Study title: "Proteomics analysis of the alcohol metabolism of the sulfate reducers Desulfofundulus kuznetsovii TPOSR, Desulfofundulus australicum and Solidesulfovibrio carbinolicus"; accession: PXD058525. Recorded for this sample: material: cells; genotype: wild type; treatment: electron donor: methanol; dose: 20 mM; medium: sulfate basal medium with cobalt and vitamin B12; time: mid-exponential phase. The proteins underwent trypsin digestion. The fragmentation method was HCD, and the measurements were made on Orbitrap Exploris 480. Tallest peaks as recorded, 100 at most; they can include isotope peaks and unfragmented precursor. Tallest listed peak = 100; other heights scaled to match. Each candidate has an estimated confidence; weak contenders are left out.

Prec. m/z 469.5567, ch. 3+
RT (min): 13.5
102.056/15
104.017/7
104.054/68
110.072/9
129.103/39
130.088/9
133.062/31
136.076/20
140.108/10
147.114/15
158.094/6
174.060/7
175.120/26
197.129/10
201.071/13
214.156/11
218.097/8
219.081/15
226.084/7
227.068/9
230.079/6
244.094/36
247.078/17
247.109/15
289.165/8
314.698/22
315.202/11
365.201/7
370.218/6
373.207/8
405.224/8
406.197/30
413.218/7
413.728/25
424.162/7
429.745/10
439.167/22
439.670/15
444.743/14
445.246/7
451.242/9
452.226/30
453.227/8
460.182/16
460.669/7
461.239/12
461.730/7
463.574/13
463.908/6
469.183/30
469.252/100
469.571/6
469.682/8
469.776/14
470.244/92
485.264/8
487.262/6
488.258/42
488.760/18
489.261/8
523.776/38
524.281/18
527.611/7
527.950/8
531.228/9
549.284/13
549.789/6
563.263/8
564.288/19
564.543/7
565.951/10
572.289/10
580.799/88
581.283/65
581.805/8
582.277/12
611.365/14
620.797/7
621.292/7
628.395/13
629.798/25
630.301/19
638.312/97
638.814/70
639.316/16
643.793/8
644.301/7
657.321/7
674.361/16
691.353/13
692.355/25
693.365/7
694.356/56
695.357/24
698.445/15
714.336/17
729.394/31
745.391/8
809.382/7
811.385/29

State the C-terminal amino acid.
R = arginine.

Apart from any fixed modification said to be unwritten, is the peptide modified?
No modifications to list.

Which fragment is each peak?
175.120: y1 +R, 628.395: y5, 314.698: y5 2+, 444.743: y7 2+ +ME, 488.258: y8 2+ +S, 523.776: y9 2+ +A, 580.799: y10 2+ +N, 638.312: y11 2+ +D, 247.078: b2 +MD, 158.094: y1-NH3, 611.365: y5-NH3, 370.218: y6-H2O 2+, 572.289: y10-NH3 2+, 629.798: y11-NH3 2+, 219.081: a2, 102.056: Imm-E, 104.054: Imm-M, 315.202: y5 2+ iso1, 445.246: y7 2+ iso1, 488.760: y8 2+ iso1, 489.261: y8 2+ iso2, 524.281: y9 2+ iso1, 630.301: y11-NH3 2+ iso1, 638.814: y11 2+ iso1, 639.316: y11 2+ iso2

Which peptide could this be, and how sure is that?
MDNASMEPTVRR, very high

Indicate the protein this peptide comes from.
XRE family transcriptional regulator (C3Y92_11355, A0A4P6HMD7, Solidesulfovibrio carbinolicus), residues 136 to 147.